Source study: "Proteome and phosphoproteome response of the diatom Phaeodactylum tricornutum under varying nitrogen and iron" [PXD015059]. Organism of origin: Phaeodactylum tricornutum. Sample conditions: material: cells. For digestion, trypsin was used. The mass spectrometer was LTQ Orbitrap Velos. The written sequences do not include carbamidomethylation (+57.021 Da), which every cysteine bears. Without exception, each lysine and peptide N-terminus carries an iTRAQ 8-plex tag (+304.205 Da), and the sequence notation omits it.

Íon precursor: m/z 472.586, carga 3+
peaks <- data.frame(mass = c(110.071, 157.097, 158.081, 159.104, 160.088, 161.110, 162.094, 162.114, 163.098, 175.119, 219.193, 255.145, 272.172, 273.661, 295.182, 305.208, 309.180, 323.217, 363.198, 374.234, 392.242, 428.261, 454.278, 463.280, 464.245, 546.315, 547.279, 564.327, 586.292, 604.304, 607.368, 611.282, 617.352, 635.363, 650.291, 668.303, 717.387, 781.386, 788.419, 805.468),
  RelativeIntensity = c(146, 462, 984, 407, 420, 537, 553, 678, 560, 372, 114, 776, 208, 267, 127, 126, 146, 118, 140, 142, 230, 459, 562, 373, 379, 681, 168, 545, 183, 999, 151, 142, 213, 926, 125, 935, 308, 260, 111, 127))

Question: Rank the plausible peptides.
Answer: SATALGM(ox)TSTR, 0.99

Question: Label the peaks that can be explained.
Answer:
y1	175.119
y3	363.198
b1	392.242
b2	463.280
y4	464.245
b3-18	546.315
y5-64	547.279
b3	564.327
y6-64	604.304
a4	607.368
y5	611.282
b4-18	617.352
b4	635.363
y6-18	650.291
y6	668.303
y7-64	717.387
y7	781.386
y8-64	788.419
b6	805.468